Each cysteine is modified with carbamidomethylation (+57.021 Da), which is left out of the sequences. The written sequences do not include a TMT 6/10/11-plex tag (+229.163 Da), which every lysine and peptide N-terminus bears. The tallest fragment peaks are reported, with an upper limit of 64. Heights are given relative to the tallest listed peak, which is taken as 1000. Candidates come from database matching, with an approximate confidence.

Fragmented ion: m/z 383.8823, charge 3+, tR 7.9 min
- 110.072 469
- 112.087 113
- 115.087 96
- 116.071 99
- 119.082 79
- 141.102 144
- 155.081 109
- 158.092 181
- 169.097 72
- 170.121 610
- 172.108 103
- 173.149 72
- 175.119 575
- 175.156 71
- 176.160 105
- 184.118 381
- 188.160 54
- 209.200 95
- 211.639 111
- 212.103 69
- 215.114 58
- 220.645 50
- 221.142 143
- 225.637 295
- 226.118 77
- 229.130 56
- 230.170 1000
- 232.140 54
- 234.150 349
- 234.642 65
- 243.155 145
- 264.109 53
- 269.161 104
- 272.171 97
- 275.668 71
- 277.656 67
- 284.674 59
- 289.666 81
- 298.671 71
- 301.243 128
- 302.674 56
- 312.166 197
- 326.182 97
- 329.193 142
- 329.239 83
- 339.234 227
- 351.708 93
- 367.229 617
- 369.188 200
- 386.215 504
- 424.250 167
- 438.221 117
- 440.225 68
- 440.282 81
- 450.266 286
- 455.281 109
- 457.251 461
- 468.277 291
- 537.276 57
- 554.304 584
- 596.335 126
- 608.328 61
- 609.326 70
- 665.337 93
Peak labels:
ion	m/z
y1	175.119
y2	232.140
y3	329.193
y4	386.215
y5	457.251
y5++	229.130
y6	554.304
y6++	277.656
b1	367.229
b1++	184.118
b2	468.277
b2++	234.642
b3	596.335
b3++	298.671
y1-NH3	158.092
y2-NH3	215.114
y3-NH3	312.166
y4-NH3	369.188
y5-NH3	440.225
y6-NH3	537.276
y7-NH3	665.337
b2-H2O	450.266
b2-H2O++	225.637
b3-H2O++	289.666
a1	339.234
a2	440.282
internal PA-CO	141.102
internal GP	155.081
internal PA	169.097
internal GPG	212.103
internal QP	226.118
immonium H	110.072
immonium R-NH3	112.087
tag ion	230.170
Peptide: HTQPAGPGR
Match confidence: 0.99
Modified residues: only the fixed ones; Intensity explained: 69%; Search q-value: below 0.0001; From protein: RBBP8 N-terminal-like protein (RBBP8NL, Q8NC74)

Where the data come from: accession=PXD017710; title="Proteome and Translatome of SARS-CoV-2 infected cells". organism=Homo sapiens. Recorded for this sample: run type: fraction series; material: cells; fraction: 3. Enzymatic digestion was performed using trypsin. How were the spectra acquired? On Q Exactive HF, using HCD.